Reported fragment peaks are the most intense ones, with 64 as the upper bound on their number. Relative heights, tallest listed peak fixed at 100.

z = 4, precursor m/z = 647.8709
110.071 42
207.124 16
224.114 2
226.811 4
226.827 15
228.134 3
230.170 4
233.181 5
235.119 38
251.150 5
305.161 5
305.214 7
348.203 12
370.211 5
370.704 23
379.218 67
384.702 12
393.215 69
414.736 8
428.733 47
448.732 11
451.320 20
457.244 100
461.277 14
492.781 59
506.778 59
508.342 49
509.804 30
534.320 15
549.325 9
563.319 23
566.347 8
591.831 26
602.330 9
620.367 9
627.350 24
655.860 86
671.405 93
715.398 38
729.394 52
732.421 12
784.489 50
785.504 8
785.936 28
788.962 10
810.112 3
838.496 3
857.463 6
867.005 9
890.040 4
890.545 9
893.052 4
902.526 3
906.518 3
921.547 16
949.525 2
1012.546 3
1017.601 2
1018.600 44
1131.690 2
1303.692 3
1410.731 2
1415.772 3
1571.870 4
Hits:
1) [TMTpro]-TQNHAGVIGAGFLPHLYGK[TMTpro] | firm
Formula: C107[13C]14H188N28[15N]4O30; Monoisotopic mass: 2587.4520 Da; Matched intensity: 78%; Cleavages seen: 16 of 18; Neutral mass: 2587.454 Da; Residues whose order the peaks leave open: T1-Q2, N3-H4
Ions assigned:
110.071 42 immonium H
207.124 16 PH-CO internal
224.114 2 ?
226.811 4 ?
226.827 15 ?
228.134 3 AGV internal
230.170 4 ?
233.181 5 ?
235.119 38 PH internal
251.150 5 HL internal
305.161 5 ?
305.214 7 tag ion
348.203 12 LPH internal
370.211 5 ?
370.704 23 ?
379.218 67 ?
384.702 12 b4-NH3²⁺
393.215 69 b4²⁺
414.736 8 ?
428.733 47 b5²⁺
448.732 11 b6-NH3²⁺
451.320 20 y1
457.244 100 b6²⁺
461.277 14 y5²⁺
492.781 59 ?
506.778 59 b7²⁺
508.342 49 y2
509.804 30 y6²⁺
534.320 15 b2
549.325 9 ?
563.319 23 b8²⁺
566.347 8 y7²⁺
591.831 26 b9²⁺
602.330 9 b15³⁺
620.367 9 a3
627.350 24 b10²⁺
655.860 86 b11²⁺
671.405 93 y3
715.398 38 ?
729.394 52 b12²⁺
732.421 12 y11²⁺
784.489 50 y4
785.504 8 ?
785.936 28 b13²⁺
788.962 10 y12²⁺
810.112 3 ?
838.496 3 y13²⁺
857.463 6 ?
867.005 9 y14²⁺
890.040 4 ?
890.545 9 ?
893.052 4 ?
902.526 3 y15²⁺
906.518 3 ?
921.547 16 y5
949.525 2 ?
1012.546 3 b7
1017.601 2 ?
1018.600 44 y6
1131.690 2 y7
1303.692 3 ?
1410.731 2 ?
1415.772 3 ?
1571.870 4 ?

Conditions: Taxon: Bdellovibrio bacteriovorus HD100. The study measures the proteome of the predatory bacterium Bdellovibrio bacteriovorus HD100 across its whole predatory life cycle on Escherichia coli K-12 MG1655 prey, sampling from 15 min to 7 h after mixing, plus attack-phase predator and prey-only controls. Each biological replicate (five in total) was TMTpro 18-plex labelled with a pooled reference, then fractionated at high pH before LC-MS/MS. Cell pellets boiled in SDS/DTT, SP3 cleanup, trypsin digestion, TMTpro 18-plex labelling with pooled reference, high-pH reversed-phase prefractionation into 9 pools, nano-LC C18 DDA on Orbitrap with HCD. Conditions of this sample: strain: HD100 and K-12 MG1655; material: cell pellet; genotype: wild type; medium: Ca/HEPES buffer. Cleaved with trypsin. Acquired on Orbitrap Fusion Lumos.